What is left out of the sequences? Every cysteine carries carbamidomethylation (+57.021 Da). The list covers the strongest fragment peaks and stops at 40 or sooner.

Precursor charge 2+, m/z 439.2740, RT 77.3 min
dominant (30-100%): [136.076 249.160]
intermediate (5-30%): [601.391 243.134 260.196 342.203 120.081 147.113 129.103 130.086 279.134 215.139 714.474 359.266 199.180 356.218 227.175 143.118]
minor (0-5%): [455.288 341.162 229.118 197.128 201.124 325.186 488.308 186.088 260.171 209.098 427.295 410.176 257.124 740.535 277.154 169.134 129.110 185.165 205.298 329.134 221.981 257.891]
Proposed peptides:
1. YLLEVLK (high)
Elemental formula: C43H72N8O11
Monoisotopic mass: 876.5321 Da
Precursor error: +1.6 ppm
Cleavages seen: 6 of 6
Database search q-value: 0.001
Neutral mass: 876.533 Da
Marked peaks:
129.103  y1-H2O
130.086  y1-NH3
136.076  imm. Y
147.113  y1
199.180  internal LL-CO
201.124  internal EV-CO
215.139  internal LE-CO
227.175  internal LL
229.118  internal EV
243.134  internal LE
249.160  a2
260.196  y2
277.154  b2
342.203  internal LEV
356.218  internal LLE
359.266  y3
455.288  internal LLEV
488.308  y4
601.391  y5
714.474  y6

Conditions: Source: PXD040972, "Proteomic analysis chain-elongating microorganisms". Peptides were generated by digestion with trypsin. Peptides were fragmented with HCD and the spectra were recorded on Q Exactive.